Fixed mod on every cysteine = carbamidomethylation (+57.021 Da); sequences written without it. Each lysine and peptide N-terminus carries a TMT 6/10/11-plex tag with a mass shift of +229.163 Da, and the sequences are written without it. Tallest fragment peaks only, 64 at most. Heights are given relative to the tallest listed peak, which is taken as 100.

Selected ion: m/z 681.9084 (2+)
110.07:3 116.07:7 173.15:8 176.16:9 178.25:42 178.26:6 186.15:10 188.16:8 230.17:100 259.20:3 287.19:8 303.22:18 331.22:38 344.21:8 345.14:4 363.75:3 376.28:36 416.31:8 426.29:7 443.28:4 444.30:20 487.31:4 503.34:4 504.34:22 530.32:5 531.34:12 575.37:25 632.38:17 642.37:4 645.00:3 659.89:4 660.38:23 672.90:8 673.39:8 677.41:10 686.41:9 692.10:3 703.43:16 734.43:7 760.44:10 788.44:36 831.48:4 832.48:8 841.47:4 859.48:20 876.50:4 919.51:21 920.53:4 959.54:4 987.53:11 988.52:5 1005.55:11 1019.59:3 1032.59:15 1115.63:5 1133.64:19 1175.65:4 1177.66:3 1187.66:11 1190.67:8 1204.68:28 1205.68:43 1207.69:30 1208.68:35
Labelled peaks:
intact tag: 230.17
a1: 303.22
b1: 331.22
internal SEQ: 345.14
y1: 376.28
a2: 416.31
b2-H2O: 426.29
b2: 444.30
y2-NH3: 487.31
a3: 503.34
y2: 504.34
b3: 531.34
y3: 575.37
a4: 632.38
b4-H2O: 642.37
b4: 660.38
precursor-H2O 2+: 672.90
precursor-NH3 2+: 673.39
y4-NH3: 686.41
y4: 703.43
a5: 760.44
b5: 788.44
a6: 831.48
y5: 832.48
b6-H2O: 841.47
b6: 859.48
y6: 919.51
a7: 959.54
b7: 987.53
y7: 1032.59
Proposed sequence: TLSEQAQK 0.99
Mass error: +7.5 ppm; Intensity explained: 59%; Source protein: Xylose isomerase domain protein TIM barrel (Dhaf_4027, B8FT21); Residues the ladder does not order: none

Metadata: The material is from Desulfitobacterium hafniense DCB-2. Experimental condition: strain: DCB-2; material: cells; extract: OFF-Gel peptide fraction; fraction: 06. The proteins had been digested by trypsin. Fragmentation by HCD; spectra measured on Orbitrap Fusion Lumos.